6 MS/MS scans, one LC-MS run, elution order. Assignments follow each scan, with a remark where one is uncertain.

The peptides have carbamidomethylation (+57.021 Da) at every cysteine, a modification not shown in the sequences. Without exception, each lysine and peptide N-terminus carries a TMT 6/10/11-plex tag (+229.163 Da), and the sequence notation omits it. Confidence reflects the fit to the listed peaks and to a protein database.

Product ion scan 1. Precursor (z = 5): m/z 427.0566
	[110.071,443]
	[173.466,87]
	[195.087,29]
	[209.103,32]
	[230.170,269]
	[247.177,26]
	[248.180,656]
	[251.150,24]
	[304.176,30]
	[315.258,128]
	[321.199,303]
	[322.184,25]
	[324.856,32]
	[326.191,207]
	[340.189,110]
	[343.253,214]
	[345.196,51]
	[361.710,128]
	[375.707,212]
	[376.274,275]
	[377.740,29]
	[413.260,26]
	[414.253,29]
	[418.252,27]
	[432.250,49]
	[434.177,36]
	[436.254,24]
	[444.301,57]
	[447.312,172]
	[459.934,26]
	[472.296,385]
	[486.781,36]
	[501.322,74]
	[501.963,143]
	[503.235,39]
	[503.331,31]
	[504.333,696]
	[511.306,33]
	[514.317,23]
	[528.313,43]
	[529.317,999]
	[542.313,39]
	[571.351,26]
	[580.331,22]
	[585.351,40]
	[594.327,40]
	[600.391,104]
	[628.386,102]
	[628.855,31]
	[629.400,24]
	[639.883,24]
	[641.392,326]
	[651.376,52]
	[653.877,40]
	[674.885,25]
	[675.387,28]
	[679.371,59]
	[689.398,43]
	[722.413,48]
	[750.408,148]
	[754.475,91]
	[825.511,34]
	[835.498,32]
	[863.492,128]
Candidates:
* DYWKALALAHGAK - fair
* DYWKALAALHGAK - speculative
These differ by one swap of neighbours.
Fragment ions, assuming the first: 110.071 imm. H; 230.170 intact tag; 321.199 y4^2+; 322.184 internal LAH; 345.196 b1; 376.274 y1; 413.260 y6^2+; 447.312 y2; 504.333 y3; 641.392 y4; 653.877 b7^2+; 825.511 y6

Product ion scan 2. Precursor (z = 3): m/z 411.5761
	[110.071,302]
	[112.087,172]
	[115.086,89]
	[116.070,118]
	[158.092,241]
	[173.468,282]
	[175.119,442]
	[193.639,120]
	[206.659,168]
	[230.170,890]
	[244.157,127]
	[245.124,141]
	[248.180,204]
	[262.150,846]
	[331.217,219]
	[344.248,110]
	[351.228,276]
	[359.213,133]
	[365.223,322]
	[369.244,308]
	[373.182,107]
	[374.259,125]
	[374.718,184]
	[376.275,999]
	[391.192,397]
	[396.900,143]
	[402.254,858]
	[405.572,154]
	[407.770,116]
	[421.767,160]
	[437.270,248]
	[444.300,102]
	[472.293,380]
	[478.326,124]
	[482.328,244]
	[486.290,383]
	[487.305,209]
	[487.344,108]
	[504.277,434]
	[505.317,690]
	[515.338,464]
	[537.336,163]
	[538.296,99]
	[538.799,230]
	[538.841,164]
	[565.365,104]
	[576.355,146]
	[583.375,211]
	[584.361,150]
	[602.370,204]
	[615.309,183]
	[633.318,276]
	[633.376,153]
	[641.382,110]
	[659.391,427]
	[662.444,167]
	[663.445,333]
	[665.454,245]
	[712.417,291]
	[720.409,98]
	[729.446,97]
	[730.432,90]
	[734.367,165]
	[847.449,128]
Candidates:
* RLTELESR - firm
Molecular formula: C49[13C]4H94N15[15N]O17
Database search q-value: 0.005
Fragment ions: 112.087 imm. R-17; 158.092 y1-17; 175.119 y1; 193.639 b1^2+; 230.170 intact tag; 245.124 y2-17; 262.150 y2; 365.223 b4^2+; 373.182 y3-18; 391.192 y3; 405.572 parent-18^3+; 421.767 b5^2+; 482.328 b2-17; 486.290 b6^2+; 504.277 y4; 583.375 b3-17; 615.309 y5-18; 633.318 y5; 712.417 b4-17; 729.446 b4; 734.367 y6; 847.449 y7

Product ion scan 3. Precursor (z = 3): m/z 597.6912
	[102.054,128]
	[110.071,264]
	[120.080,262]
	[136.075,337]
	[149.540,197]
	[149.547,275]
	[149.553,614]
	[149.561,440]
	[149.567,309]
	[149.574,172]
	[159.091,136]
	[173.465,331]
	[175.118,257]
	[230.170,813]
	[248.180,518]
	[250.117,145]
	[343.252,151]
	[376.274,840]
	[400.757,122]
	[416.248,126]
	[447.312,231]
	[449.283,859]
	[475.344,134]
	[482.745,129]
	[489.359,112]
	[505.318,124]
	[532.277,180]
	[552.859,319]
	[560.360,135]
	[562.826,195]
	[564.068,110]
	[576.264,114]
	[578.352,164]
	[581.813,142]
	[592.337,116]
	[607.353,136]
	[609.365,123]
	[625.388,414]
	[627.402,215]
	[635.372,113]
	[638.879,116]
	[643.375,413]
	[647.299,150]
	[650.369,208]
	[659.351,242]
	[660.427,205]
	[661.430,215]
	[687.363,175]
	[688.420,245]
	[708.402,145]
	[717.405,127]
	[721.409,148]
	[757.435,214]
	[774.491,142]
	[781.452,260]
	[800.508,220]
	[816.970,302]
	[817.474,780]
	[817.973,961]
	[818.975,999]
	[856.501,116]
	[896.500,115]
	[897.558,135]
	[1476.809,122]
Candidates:
* WVGDKELEK - fair
Fragment ions: 102.054 imm. E; 159.091 imm. W; 230.170 intact tag; 376.274 y1; 416.248 b1; 505.318 y2; 552.859 y5^2+; 635.372 b7-17^2+; 638.879 y7^2+; 687.363 b4; 688.420 y8^2+; 708.402 b8^2+

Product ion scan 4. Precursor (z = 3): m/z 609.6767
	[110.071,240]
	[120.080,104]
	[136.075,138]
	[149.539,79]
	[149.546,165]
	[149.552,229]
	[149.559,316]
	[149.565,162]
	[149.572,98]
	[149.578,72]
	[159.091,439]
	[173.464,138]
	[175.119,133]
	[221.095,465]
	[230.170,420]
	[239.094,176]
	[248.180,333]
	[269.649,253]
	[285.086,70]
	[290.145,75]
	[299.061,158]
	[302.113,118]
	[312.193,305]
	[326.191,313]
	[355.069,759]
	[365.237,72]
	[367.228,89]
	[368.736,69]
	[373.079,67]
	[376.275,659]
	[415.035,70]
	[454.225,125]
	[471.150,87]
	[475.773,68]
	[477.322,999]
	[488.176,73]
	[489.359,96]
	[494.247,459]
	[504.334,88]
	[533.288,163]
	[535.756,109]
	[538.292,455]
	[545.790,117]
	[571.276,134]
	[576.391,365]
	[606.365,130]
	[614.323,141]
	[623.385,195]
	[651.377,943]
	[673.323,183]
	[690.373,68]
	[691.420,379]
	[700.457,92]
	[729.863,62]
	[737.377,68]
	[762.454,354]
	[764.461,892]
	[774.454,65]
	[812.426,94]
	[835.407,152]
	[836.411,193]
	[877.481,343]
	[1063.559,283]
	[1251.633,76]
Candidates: no reliable match

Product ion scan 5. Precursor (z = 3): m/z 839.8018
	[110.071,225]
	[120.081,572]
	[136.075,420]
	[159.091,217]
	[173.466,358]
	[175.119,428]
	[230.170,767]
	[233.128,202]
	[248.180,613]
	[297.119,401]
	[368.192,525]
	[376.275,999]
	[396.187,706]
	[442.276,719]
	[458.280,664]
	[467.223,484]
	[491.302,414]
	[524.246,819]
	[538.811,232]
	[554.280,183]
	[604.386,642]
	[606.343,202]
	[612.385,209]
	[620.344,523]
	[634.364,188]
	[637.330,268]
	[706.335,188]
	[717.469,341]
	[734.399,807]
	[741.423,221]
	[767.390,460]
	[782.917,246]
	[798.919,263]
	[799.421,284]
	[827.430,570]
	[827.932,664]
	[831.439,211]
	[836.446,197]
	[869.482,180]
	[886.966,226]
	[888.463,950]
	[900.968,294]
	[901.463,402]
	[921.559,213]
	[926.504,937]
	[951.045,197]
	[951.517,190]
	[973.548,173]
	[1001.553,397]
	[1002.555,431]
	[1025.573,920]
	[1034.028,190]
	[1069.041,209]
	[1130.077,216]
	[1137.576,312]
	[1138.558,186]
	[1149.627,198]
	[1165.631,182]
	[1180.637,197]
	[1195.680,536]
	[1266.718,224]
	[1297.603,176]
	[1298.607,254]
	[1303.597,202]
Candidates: unidentified

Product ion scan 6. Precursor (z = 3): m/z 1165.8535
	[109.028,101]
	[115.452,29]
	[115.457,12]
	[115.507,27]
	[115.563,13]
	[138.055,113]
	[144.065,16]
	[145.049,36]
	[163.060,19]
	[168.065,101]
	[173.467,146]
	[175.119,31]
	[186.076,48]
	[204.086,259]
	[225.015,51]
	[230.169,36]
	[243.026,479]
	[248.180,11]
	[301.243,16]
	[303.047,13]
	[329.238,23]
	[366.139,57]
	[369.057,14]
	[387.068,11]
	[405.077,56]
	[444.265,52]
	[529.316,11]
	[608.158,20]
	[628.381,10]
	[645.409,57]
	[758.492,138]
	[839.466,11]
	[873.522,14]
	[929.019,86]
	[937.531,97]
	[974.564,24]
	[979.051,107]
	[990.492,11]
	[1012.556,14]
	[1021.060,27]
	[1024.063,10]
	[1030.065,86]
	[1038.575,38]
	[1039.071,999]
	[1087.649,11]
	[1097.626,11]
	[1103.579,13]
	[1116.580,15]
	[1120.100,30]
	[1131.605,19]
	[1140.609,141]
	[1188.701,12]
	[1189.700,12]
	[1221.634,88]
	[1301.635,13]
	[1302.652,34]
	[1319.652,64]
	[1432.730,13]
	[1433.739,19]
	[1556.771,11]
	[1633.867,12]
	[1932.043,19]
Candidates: no reliable match

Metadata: The biological material was derived from Thermochaetoides thermophila. Experimental condition: strain: CGMCC 3.17990; material: mycelium; medium: CCM medium; time: 3 days growth; temperature: 30, 50 and 55 °C mixed in one TMT set; fraction: 1. Cleaved with trypsin. Acquisition details: instrument Q Exactive Plus, fragmentation HCD.